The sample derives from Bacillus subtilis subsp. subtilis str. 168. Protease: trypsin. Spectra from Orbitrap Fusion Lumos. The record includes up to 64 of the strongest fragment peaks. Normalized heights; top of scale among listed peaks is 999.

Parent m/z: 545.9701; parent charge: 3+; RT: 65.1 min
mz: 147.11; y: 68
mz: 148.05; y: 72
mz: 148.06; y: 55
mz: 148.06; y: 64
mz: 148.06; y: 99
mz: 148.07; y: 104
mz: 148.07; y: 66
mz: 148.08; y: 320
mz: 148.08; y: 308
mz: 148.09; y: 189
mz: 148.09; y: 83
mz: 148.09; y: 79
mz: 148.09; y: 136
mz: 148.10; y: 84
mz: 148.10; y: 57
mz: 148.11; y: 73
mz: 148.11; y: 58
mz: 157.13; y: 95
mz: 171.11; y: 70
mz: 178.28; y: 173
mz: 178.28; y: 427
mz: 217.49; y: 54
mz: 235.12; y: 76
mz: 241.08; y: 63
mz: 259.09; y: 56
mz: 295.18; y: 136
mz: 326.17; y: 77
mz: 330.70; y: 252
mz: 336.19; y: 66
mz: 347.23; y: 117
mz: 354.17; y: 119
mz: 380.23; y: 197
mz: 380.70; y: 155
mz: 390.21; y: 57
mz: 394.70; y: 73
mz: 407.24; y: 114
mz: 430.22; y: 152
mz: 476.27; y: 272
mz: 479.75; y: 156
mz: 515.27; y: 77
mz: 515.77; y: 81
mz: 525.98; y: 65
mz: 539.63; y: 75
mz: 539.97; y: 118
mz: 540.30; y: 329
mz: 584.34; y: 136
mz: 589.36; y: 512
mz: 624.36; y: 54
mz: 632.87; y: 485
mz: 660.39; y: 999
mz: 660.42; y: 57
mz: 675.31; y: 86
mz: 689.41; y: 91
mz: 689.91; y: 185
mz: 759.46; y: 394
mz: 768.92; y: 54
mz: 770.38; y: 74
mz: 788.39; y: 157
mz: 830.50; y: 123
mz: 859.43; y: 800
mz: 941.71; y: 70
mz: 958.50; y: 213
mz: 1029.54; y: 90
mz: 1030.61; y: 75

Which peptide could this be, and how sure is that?
1. EEIPHSIAVAIESIK - 0.99

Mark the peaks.
y1 147.11
internal AV 171.11
internal PH 235.12
b2-H2O 241.08
b2 259.09
y5++ 295.18
y6++ 330.70
y3 347.23
b3-H2O 354.17
y7++ 380.23
b7-H2O++ 394.70
y8-NH3++ 407.24
b8-H2O++ 430.22
y4 476.27
b9-H2O++ 479.75
b10-H2O++ 515.27
b10-H2O++ M+1 515.77
parent-H2O+++ 539.97
y11++ 584.34
y5 589.36
y12++ 632.87
y6 660.39
b6-H2O 675.31
y13++ 689.41
y7 759.46
b7-H2O 788.39
y8 830.50
b8-H2O 859.43
b9-H2O 958.50
b10-H2O 1029.54
y10 1030.61

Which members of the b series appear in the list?
b2.

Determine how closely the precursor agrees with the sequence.
The deviation from the calculated m/z of 545.9699 is +0.3 ppm.

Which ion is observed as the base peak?
The signal at m/z 660.39 corresponds to y6, namely the last 6 residues (AIESIK), charge 1+.